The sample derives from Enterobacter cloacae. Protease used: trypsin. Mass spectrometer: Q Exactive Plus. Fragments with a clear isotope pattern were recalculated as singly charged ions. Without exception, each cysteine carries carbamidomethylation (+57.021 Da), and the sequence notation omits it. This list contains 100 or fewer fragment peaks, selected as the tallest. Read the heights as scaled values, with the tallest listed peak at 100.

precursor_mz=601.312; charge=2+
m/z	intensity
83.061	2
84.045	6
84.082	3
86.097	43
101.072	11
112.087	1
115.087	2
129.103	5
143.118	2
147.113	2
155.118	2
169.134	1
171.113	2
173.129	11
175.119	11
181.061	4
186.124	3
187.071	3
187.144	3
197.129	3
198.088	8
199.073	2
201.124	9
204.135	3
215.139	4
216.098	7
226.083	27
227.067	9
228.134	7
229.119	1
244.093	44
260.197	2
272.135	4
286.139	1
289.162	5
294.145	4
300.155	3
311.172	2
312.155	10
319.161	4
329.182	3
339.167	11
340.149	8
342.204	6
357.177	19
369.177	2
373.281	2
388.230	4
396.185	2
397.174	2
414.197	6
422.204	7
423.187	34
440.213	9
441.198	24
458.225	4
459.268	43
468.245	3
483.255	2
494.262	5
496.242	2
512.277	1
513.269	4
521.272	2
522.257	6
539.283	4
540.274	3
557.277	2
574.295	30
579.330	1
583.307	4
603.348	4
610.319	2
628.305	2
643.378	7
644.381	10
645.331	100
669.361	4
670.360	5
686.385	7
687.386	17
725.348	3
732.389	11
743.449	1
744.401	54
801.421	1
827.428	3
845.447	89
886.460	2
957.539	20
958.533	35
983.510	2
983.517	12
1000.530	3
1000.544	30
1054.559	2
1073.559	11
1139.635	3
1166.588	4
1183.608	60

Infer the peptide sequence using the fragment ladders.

The precursor has m/z 601.312 and charge 2+, which gives a neutral mass of 1200.609 Da.

Starting from water plus a proton (19.018), the y series reads from the C-terminus:
y1 175.119: +156.101 = R
y2 289.162: +114.043 = N
y3 388.230: +99.068 = V
y4 459.268: +71.038 = A
y5 574.295: +115.027 = D
y6 645.331: +71.036 = A
y7 744.401: +99.070 = V
y8 845.447: +101.046 = T
y9 958.533: +113.086 = L/I
y10 1073.559: +115.026 = D
Subtracting the last y ion from MH+: 128.06 = Q

b ladder (N-terminus first), start = proton (1.007):
b2 244.093: +243.086 = a gap (could be D + Q, or E + N, or G + W, in either order)
b3 357.177: +113.084 = L/I
b4 458.225: +101.048 = T

Record: peptide QDITVADAVNR, matched; mass 1200.610 Da, calculated. These steps cannot tell L from I.

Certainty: 99%
Peak labels:
| m/z | ion |
|---|---|
| 175.119 | y1 |
| 289.162 | y2 |
| 388.230 | y3 |
| 459.268 | y4 |
| 574.295 | y5 |
| 645.331 | y6 |
| 744.401 | y7 |
| 845.447 | y8 |
| 958.533 | y9 |
| 1073.559 | y10 |
| 244.093 | b2 |
| 357.177 | b3 |
| 458.225 | b4 |
| 272.135 | y2-17 |
| 628.305 | y6-17 |
| 226.083 | b2-18 |
| 227.067 | b2-17 |
| 339.167 | b3-18 |
| 340.149 | b3-17 |
| 440.213 | b4-18 |
| 441.198 | b4-17 |
| 539.283 | b5-18 |
| 610.319 | b6-18 |
| 725.348 | b7-18 |
| 101.072 | a1 |
| 216.098 | a2 |
| 329.182 | a3 |
| 143.118 | internal VA-28 |
| 171.113 | internal VA |
| 173.129 | internal TV-28 |
| 187.071 | internal AD |
| 187.144 | internal IT-28 |
| 197.129 | internal IT-18 |
| 201.124 | internal TV |
| 215.139 | internal IT |
| 229.119 | internal DI |
| 286.139 | internal VAD |
| 84.045 | immonium Q-17 |
| 86.097 | immonium L/I |
| 112.087 | immonium R-17 |